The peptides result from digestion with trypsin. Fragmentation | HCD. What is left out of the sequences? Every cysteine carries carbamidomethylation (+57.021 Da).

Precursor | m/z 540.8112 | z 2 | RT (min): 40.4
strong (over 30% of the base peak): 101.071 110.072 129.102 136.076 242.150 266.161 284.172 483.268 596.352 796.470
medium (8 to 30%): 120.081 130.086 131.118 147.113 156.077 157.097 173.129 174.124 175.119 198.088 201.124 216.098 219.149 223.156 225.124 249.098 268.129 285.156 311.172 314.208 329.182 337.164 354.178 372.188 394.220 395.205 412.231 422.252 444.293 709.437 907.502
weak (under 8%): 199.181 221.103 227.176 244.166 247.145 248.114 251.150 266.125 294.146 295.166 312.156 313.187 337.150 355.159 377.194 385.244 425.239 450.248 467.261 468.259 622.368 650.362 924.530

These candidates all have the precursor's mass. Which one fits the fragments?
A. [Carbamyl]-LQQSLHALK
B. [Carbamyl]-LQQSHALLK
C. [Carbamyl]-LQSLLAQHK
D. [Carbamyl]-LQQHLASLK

Option C: [Carbamyl]-LQSLLAQHK. b and y ion matches: 5 for A, 5 for B, 11 for C and 5 for D.

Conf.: 99%
Ions assigned: 101.071 is Imm-Q, 110.072 is Imm-H, 129.102 is a1+, 130.086 is y1-NH3+, 147.113 is y1+, 157.097 is b1+, 173.129 is SL-CO internal, 198.088 is QS-H2O internal, 199.181 is LL-CO internal, 201.124 is SL internal, 216.098 is QS internal, 227.176 is LL internal, 266.125 is QH internal, 266.161 is y2-H2O+, 268.129 is b2-NH3+, 284.172 is y2+, 285.156 is b2+, 311.172 is QSL-H2O internal, 313.187 is LAQ internal, 314.208 is SLL internal, 329.182 is QSL internal, 337.164 is AQH internal, 354.178 is b3-H2O+, 355.159 is b3-NH3+, 372.188 is b3+, 385.244 is SLLA internal, 394.220 is y3-H2O+, 395.205 is y3-NH3+, 412.231 is y3+, 450.248 is LAQH internal, 467.261 is b4-H2O+, 483.268 is y4+, 596.352 is y5+, 709.437 is y6+, 796.470 is y7+, 907.502 is y8-NH3+, 924.530 is y8+